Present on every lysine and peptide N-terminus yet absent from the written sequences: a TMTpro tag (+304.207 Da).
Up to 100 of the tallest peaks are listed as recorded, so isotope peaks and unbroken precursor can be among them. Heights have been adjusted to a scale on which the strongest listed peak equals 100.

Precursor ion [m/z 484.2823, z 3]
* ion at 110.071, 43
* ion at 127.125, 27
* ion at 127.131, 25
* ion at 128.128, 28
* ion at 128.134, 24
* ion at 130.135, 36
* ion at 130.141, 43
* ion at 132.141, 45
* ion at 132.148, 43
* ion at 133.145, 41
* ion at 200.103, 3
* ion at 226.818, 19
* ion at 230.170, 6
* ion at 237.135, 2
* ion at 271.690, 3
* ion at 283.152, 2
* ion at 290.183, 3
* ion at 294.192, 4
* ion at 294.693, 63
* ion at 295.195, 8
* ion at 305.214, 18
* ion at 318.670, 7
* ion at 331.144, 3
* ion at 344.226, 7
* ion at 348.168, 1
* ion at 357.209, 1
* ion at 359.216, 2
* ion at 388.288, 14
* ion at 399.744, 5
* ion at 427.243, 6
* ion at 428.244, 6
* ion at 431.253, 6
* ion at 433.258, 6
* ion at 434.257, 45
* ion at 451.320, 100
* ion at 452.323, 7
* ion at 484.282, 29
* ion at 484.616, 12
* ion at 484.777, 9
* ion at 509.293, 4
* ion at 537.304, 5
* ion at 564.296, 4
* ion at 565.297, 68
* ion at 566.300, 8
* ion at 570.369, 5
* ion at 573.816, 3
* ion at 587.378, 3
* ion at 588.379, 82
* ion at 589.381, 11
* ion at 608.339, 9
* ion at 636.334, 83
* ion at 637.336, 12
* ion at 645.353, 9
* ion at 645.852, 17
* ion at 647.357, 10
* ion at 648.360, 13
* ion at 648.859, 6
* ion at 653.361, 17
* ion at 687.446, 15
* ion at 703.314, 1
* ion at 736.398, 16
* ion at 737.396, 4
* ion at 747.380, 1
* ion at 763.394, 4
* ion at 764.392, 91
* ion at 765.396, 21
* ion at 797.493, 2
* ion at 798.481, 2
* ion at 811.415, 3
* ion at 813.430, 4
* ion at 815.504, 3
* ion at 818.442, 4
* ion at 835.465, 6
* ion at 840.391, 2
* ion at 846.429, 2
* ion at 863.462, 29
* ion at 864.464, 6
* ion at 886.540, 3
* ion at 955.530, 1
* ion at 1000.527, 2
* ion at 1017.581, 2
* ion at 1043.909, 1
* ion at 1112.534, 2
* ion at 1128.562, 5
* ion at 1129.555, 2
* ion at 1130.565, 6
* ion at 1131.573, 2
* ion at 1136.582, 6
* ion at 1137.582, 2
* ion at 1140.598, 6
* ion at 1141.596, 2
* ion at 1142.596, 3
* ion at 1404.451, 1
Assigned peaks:
y1 451.320
b4 764.392
b3 636.334
y2 588.379
b2 565.297
y2++ 294.693
b1 434.257
tag reporter 132.141
immonium H 110.071
tag reporter 132.148
tag reporter 130.141
tag reporter 133.145
tag reporter 130.135
b5 863.462
parent+++ 484.282
tag reporter 128.128
tag reporter 127.125
tag reporter 127.131
tag reporter 128.134
b4 13C 765.396
intact tag 305.214
a4 736.398
y3 687.446
parent+++ 13C 484.616
b3 13C 637.336
y2 13C 589.381
a3 608.339
y2++ 13C 295.195
b2 13C 566.300
y1 13C 452.323
y3++ 344.226
b5 13C 864.464
a5 835.465
a2 537.304
y4-NH3++ 399.744
y2-H2O 570.369
y6++ 509.293
a4 13C 737.396
y5 886.540
int MAQ 331.144
y4 815.504
int AQ 200.103
int VH 237.135
b5-NH3 846.429
y4-NH3 798.481
b6 1000.527
y6 1017.581
y4-H2O 797.493
Peptide call: EMAQVHK, firm
Mods: only the fixed ones
Monoisotopic mass: 1449.8259 Da
Precursor mass error: -0.6 ppm
Cleavages seen: 6 of 6
Protein match: Recombinase (Bd2271, Q6MKV6)
Residues: 264-270
Organism: Bdellovibrio bacteriovorus
Precursor neutral mass: 1449.825 Da
Residues the ladder does not order: none

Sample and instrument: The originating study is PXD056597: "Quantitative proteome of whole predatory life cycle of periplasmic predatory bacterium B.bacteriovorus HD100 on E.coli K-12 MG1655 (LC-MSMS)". The biological material was derived from Bdellovibrio bacteriovorus HD100. Experimental condition: strain: HD100 and K-12 MG1655; material: cell pellet; genotype: wild type; medium: Ca/HEPES buffer. Enzyme used for proteolysis: trypsin. Run on Orbitrap Fusion Lumos.